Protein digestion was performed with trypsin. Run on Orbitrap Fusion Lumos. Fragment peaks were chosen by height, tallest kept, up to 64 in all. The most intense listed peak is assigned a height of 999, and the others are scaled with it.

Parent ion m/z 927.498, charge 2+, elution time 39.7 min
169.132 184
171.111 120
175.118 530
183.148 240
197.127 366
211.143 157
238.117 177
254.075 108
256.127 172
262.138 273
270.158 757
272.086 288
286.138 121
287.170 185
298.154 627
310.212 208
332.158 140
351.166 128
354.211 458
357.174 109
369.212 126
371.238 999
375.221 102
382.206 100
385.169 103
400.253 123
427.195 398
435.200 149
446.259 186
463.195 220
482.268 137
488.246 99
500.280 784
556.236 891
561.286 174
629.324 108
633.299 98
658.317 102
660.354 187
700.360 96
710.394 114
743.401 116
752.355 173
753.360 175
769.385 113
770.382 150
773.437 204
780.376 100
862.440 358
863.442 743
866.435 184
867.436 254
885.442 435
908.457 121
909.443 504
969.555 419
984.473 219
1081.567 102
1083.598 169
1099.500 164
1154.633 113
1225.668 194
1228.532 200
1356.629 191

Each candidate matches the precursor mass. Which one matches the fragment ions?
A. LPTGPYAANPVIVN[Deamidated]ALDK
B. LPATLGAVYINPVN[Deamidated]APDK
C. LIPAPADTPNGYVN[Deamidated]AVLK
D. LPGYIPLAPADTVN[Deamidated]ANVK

A fits best.

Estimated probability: 0.99
Peak labels:
b_9	885.442
y_9	969.555
y_17-NH3²⁺	862.440
y_2	262.138
b_9-H2O	867.436
a_2	183.148
int PVI	310.212
y_7	773.437
y_12	1225.668
y_6	660.354
y_4	446.259
int PTG-H2O	238.117
y_5	561.286
int PTG	256.127
y_10	1083.598
b_2	211.143
int PYA	332.158
b_4	369.212
int VN[Deamidated]A	286.138
y_14²⁺	743.401
y_11	1154.633
b_6	629.324
b_11	1081.567
y_3	375.221
int ANPV	382.206
b_7	700.360